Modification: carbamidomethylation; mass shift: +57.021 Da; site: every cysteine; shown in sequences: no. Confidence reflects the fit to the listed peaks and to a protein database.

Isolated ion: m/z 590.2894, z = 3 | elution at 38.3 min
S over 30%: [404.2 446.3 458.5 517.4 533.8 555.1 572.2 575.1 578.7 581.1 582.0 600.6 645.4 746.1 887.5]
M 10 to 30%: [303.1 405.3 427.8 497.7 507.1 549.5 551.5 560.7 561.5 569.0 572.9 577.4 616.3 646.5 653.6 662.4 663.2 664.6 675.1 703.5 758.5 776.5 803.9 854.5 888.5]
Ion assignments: y4 446.3, y6 +GI 616.3, y7 +S 703.5, y9^2 +PD 458.5, y11^2 +RQ 600.6, y12^2 +Q 664.6, y13^2 +Y 746.1, y14^2 +D 803.9, b6 854.5, b6^2 427.8, b8^2 +PD 533.8, b9^2 +S 577.4, b11^2 +GI 662.4
First choice: YDYQRQPDSGIASIR [near certain, 99%]
Modifications: none | Theoretical neutral mass: 1767.8540 Da | Precursor mass error: -4.3 ppm | Matched intensity: 32% | Bonds covered: 8 of 14 | Taxon: Canis lupus | Stretches of unproven order: R5-Q6, P7-D8, G10-I11, A12-R15

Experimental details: The sample is from Canis lupus familiaris. Conditions of this sample: treatment: GST-galectin 8 pull-down; extract: apical biotinylation and two-step affinity purification. Protease for the digest: trypsin. MS2 spectra: CID, acquired on LTQ Orbitrap Elite. The fragment scans are low resolution (about ±0.5 m/z).